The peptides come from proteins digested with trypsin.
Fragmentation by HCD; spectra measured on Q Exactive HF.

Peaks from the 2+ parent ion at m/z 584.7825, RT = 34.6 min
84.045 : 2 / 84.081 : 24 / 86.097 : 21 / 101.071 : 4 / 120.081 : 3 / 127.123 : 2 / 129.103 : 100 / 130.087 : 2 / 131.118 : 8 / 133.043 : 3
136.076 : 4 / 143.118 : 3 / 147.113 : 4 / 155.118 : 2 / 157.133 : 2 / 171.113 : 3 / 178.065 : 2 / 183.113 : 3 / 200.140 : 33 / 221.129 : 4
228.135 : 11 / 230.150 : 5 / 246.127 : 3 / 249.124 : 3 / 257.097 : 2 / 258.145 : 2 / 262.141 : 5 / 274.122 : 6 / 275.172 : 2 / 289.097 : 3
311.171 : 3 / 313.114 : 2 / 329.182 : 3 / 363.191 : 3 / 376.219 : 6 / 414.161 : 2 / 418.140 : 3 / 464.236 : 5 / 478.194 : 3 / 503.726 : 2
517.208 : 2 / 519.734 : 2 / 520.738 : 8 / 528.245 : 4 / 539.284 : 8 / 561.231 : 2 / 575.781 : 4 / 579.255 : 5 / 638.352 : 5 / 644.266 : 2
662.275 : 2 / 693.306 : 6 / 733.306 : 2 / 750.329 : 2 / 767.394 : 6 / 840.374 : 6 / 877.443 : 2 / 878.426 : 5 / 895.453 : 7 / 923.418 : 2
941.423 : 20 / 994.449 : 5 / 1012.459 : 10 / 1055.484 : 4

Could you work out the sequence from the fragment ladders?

Neutral mass 1167.550 Da (precursor m/z 584.7825, 2+).

The y ladder begins at 19.018 (water plus a proton) and is read from the C-terminus:
y1 147.113: +128.095 = K
y2 275.172: +128.059 = Q
y3 376.219: +101.047 = T
y4 539.284: +163.065 = Y
y5 638.352: +99.068 = V
y6 767.394: +129.042 = E
y7 895.453: +128.059 = Q
y8 1055.484: +160.031 = C(+57.02)
Step from the last y ion to MH+: 113.07 = L/I

It matches IC(cam)QEVYTQK, which is 1167.559 Da by calculation. These steps cannot tell L from I.

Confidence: probable, 90%
Fragment matches:
- Imm-E-H2O, 84.045
- Imm-K-NH3, 84.081
- Imm-L/I, 86.097
- Imm-Q, 101.071
- y1-H2O, 129.103
- y1-NH3, 130.087
- Imm-C(cam), 133.043
- Imm-Y, 136.076
- y1, 147.113
- a2, 246.127
- y2-NH3, 258.145
- b2, 274.122
- y2, 275.172
- y3, 376.219
- int. C(cam)QE, 418.140
- int. C(cam)QEV, 517.208
- y8-NH3++, 519.734
- y8++, 528.245
- y4, 539.284
- precursor-H2O++, 575.781
- y5, 638.352
- y6, 767.394
- y7-H2O, 877.443
- y7-NH3, 878.426
- y7, 895.453
- y8, 1055.484